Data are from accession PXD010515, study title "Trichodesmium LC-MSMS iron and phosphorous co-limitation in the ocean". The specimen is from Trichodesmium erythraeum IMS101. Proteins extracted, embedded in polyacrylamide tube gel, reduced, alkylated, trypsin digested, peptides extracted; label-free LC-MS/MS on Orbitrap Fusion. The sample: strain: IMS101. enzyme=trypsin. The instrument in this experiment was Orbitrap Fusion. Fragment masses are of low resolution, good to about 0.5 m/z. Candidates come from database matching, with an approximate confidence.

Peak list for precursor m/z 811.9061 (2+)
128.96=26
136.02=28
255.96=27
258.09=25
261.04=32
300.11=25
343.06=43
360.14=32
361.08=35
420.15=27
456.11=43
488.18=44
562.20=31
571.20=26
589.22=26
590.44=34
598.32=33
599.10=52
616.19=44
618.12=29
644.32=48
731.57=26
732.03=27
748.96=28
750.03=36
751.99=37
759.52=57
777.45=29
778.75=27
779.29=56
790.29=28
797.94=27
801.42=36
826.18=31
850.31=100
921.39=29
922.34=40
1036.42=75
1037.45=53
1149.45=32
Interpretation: ISGSELDAAYQQVNK (confidence 0.99)
Modifications: none
Bonds covered: 10 of 14
Taxon: Trichodesmium erythraeum
Peak assignments:
y1-H2O	128.96
imm(Y)	136.02
b3	258.09
y2	261.04
y3	360.14
b5-H2O	456.11
y4	488.18
y5-H2O	598.32
y5	616.19
y6	779.29
y7	850.31
y8	921.39
y9	1036.42
y9 isotope	1037.45
y10	1149.45